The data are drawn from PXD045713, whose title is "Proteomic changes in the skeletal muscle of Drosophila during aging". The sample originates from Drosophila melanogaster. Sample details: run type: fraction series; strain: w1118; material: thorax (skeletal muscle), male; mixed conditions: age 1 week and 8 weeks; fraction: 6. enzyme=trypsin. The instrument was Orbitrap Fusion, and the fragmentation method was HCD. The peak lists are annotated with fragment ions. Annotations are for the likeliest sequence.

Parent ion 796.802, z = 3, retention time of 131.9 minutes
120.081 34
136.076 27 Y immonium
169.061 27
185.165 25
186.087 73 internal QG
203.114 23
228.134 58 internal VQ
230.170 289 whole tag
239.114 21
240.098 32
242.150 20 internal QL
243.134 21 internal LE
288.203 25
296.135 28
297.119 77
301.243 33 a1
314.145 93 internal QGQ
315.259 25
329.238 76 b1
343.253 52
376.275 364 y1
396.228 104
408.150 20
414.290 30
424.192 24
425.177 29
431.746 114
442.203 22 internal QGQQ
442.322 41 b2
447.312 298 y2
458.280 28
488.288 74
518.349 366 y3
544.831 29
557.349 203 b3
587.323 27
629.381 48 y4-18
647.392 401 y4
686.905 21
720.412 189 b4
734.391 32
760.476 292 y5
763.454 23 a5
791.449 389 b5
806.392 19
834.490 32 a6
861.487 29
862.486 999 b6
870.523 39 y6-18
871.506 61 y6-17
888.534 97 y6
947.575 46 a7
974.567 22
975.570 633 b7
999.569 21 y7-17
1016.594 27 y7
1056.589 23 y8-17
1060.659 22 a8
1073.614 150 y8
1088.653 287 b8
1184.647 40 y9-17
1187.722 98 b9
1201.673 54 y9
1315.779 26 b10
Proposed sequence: [TMT6plex]-VIDYAALLVQGQQLEAAK[TMT6plex] (prob. 99%)
Formula: C103[13C]8H184N24[15N]2O31; Monoisotopic mass: 2387.3830 Da; Order taken from the database: none